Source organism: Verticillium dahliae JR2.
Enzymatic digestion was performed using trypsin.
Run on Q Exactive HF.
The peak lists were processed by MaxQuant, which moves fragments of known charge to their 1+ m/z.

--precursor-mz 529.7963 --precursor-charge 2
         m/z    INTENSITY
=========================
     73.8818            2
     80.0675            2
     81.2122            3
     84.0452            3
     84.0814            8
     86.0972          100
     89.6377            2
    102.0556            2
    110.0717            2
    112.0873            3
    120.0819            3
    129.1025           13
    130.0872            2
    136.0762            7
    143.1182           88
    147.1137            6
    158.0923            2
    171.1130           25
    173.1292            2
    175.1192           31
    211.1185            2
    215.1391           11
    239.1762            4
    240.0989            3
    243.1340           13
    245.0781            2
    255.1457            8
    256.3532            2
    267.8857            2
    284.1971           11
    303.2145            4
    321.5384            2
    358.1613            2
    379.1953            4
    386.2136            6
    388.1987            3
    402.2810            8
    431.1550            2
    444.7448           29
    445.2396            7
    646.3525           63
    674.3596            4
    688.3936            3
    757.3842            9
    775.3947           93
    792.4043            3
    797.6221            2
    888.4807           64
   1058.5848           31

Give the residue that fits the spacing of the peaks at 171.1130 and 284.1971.
With a residue mass of 113.0841, leucine or isoleucine (L/I) matches the gap of 113.0841.

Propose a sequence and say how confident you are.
{"GIIEDEVKR": "99%"}

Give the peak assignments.
m/z 84.0452: E-18 immonium
m/z 84.0814: K-17 immonium
m/z 86.0972: L/I immonium
m/z 102.0556: E immonium
m/z 112.0873: R-17 immonium
m/z 143.1182: a2
m/z 158.0923: y1-17
m/z 171.1130: b2
m/z 175.1192: y1
m/z 215.1391: internal IE-28
m/z 243.1340: internal IE
m/z 245.0781: internal ED
m/z 284.1971: b3
m/z 303.2145: y2
m/z 358.1613: internal IED
m/z 379.1953: y6-18^2
m/z 388.1987: y6^2
m/z 402.2810: y3
m/z 444.7448: y7^2
m/z 646.3525: y5
m/z 757.3842: y6-18
m/z 775.3947: y6
m/z 888.4807: y7
m/z 1058.5848: parent

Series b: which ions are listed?
b2 and b3.

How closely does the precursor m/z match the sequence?
The computed m/z is 529.7957; the error is therefore +1.2 ppm.

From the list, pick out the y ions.
y1, y2, y3, y5, y6 and y7.

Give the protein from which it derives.
Adenylate kinase (ADK1, A0A2J8CEI8), residues 2 to 10.